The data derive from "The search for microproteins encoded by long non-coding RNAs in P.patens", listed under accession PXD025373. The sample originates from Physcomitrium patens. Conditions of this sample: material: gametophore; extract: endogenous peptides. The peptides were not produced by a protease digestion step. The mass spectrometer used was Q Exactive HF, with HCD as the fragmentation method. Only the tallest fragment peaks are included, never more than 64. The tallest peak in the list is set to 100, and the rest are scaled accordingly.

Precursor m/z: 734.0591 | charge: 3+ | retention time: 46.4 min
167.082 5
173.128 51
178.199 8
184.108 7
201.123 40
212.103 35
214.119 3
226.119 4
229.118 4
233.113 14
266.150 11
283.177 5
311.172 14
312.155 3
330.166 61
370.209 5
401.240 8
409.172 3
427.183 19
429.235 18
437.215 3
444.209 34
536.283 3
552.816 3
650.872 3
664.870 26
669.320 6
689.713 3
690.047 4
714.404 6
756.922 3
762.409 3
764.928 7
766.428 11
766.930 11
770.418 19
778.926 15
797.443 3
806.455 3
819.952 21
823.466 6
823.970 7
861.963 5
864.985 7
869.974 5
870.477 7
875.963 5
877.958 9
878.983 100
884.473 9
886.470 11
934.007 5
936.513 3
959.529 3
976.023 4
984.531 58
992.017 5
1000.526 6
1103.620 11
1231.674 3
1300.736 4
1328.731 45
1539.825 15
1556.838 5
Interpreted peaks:
y2	233.11
y4	444.21
y6	669.32
y16++	886.47
y18++	1000.53
b2	201.12
b3	330.17
b4	429.24
b14++	766.43
b16++	878.98
b18++	984.53
y4-NH3	427.18
y16-NH3++	877.96
y18-NH3++	992.02
b3-H2O	312.16
b16-H2O++	869.97
b16-NH3++	870.48
b18-NH3++	976.02
a2	173.13
a4	401.24
PN-CO internal	184.11
PN internal	212.10
NV internal	214.12
PQ internal	226.12
VE internal	229.12
PNV internal	311.17
PSGK internal	370.21
PQPN internal	437.22
PQPNV internal	536.28
b14++ M+1	766.93
Plausible peptides: {"TVEVPSGKSYIRLTPQPNVD": "90%"}
Molecular formula: C97H158N26O32
Theoretical neutral mass: 2199.1535 Da
Mass error: +0.9 ppm
Backbone bonds with an ion: 6 of 19
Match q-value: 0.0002